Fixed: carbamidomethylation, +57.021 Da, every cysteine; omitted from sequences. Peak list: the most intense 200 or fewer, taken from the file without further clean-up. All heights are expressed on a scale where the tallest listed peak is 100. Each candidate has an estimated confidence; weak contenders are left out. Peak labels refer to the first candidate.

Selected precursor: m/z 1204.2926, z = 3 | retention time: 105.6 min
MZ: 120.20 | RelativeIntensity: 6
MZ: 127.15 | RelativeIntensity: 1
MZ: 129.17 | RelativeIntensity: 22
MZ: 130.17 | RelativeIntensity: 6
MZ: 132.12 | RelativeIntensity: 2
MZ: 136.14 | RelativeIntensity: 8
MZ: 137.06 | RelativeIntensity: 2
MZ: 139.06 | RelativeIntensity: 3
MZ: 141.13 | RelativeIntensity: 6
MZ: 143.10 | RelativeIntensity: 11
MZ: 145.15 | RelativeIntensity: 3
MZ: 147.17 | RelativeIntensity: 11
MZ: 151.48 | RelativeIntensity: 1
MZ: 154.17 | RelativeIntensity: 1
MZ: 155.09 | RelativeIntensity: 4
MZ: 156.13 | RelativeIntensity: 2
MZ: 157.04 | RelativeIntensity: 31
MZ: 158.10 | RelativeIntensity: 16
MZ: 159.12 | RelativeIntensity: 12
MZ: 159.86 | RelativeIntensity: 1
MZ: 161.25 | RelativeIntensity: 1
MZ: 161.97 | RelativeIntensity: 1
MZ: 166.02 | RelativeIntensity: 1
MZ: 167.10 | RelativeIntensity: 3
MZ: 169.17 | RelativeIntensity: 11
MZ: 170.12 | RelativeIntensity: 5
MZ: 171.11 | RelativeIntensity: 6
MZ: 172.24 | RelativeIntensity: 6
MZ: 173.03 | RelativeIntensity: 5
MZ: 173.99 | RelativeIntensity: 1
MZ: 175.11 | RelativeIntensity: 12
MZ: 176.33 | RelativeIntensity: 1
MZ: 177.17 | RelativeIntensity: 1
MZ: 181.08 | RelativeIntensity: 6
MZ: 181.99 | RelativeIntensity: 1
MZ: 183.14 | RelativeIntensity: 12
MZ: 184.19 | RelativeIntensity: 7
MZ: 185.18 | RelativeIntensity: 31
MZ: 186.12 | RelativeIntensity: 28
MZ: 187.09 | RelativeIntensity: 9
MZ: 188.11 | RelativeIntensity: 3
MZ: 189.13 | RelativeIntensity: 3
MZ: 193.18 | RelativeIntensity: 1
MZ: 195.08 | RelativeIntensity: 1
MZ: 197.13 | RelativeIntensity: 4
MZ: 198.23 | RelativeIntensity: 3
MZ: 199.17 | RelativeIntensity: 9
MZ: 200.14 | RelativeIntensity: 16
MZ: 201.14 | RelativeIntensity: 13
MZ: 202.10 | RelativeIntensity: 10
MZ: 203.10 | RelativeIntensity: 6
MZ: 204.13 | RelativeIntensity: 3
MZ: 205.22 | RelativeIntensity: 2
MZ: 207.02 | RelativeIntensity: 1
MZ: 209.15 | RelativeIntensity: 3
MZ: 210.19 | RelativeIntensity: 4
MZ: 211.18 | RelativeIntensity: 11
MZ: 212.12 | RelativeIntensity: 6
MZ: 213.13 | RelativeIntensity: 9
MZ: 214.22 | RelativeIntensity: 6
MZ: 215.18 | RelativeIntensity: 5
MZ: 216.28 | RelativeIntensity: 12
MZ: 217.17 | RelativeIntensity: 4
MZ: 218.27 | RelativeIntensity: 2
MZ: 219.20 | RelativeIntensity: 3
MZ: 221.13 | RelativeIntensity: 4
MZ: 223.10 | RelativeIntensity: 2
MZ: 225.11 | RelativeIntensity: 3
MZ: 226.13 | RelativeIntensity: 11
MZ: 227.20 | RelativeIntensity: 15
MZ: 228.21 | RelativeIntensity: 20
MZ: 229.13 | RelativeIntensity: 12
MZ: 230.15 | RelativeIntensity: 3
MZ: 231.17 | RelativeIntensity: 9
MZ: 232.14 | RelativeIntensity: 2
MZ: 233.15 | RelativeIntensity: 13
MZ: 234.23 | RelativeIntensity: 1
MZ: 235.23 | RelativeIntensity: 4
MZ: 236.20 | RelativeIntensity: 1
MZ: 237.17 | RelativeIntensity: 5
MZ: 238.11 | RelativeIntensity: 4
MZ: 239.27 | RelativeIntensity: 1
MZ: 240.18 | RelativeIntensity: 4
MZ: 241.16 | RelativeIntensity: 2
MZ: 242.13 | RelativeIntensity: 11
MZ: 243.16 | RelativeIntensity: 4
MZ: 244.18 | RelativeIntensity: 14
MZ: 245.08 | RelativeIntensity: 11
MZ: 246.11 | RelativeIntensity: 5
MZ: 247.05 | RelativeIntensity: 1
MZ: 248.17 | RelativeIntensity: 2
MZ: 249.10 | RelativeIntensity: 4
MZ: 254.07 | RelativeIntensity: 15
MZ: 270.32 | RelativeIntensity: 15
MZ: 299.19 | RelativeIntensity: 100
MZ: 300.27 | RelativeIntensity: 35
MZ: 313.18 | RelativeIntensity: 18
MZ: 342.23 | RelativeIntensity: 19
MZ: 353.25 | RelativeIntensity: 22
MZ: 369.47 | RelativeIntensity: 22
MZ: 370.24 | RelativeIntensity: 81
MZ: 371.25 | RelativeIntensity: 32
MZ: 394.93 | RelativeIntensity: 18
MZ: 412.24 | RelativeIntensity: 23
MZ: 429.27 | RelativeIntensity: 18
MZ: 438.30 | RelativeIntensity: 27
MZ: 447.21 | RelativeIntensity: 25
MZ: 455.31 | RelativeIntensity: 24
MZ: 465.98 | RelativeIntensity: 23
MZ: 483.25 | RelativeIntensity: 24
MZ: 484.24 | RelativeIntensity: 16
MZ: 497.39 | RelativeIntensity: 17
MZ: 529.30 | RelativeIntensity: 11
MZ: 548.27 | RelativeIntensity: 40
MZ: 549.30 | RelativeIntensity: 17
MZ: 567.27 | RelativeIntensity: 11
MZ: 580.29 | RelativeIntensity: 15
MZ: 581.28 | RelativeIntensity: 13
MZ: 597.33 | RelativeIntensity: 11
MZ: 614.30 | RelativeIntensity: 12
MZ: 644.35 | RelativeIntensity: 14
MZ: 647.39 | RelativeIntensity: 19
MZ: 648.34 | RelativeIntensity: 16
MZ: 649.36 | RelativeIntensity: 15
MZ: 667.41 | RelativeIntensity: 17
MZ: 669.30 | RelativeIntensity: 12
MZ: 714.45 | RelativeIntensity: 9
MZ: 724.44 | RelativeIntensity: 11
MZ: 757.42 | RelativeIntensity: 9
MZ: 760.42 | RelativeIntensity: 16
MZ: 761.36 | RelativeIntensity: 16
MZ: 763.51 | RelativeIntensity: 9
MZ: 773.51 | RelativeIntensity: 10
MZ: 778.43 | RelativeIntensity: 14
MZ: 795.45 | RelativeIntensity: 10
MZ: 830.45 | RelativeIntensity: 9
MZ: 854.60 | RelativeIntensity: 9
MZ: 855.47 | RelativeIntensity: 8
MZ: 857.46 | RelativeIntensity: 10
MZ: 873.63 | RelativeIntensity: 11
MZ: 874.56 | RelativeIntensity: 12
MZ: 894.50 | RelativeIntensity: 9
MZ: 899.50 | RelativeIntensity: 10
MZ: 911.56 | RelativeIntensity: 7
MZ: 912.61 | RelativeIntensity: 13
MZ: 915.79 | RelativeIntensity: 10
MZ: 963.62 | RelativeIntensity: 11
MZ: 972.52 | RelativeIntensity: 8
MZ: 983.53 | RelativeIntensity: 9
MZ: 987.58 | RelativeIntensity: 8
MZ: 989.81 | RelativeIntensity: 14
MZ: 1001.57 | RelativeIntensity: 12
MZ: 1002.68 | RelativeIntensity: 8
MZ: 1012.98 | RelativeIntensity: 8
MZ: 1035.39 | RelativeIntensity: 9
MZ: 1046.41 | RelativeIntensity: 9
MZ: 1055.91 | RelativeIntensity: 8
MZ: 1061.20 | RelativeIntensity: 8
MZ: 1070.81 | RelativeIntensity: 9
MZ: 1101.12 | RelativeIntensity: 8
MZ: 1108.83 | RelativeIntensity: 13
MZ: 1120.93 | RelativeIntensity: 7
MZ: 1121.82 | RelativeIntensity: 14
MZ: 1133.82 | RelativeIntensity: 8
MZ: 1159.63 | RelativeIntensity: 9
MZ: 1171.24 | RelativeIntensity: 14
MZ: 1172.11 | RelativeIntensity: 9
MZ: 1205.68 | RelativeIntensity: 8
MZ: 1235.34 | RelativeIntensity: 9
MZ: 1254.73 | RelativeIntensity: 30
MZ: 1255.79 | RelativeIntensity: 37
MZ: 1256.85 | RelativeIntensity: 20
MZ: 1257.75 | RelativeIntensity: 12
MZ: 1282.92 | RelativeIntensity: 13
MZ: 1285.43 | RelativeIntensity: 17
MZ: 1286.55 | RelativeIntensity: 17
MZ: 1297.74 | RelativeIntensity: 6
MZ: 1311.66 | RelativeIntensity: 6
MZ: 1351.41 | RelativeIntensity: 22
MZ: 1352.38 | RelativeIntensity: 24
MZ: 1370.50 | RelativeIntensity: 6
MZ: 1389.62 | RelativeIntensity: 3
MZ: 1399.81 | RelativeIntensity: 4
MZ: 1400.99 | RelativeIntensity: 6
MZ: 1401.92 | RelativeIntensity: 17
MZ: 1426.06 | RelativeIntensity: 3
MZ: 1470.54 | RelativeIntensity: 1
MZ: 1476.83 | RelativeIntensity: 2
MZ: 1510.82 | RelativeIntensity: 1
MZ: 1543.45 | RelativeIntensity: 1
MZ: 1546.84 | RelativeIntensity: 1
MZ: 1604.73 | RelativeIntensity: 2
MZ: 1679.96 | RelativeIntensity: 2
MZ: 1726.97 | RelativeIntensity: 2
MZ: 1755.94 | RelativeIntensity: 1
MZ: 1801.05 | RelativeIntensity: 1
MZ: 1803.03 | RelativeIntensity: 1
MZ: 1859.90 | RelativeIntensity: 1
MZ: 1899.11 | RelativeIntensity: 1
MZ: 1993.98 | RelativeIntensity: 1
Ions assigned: 147.17 -> y1, 447.21 -> y4, 548.27 -> y5, 647.39 -> y6, 760.42 -> y7, 873.63 -> y8, 1001.57 -> y10, 1254.73 -> y13, 963.62 -> y19^2, 1285.43 -> y26^2, 857.46 -> y26^3, 185.18 -> b2, 299.19 -> b3, 370.24 -> b4, 483.25 -> b5, 597.33 -> b6, 911.56 -> b9, 1121.82 -> b22^2, 129.17 -> y1-H2O, 429.27 -> y4-H2O, 983.53 -> y10-H2O, 1061.20 -> y22-H2O^2, 167.10 -> b2-H2O, 353.25 -> b4-NH3, 580.29 -> b6-NH3, 795.45 -> b8-NH3, 894.50 -> b9-NH3, 157.04 -> a2, 342.23 -> a4, 455.31 -> a5, 549.30 -> y5 M+1, 1002.68 -> y10 M+1
What it could be:
1. ALNALNSQVMTEVTAAAAELDKDPGVGAIIVTGNEK - probable, 90%
Chemical formula: C154H260N42O55S; Calculated mass: 3609.8560 Da; Share of listed intensity explained: 32%; Bond coverage: 17 of 35; From protein: Probable enoyl-CoA hydratase echA8 (MSMEG_5277, A0R2Y5); Protein positions: 25-60; Taxon: Mycolicibacterium smegmatis; Residues whose order the peaks leave open: A1-L2, S7-V9, T11-A17, A18-K22, P24-V26, G27-A28, G33-E35

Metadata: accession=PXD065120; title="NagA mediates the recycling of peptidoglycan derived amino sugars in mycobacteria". Sample from Mycolicibacterium smegmatis. Protease for the digest: trypsin. The experiment used Orbitrap Fusion as its mass spectrometer. MS2 resolution: low (0.5 m/z tolerance).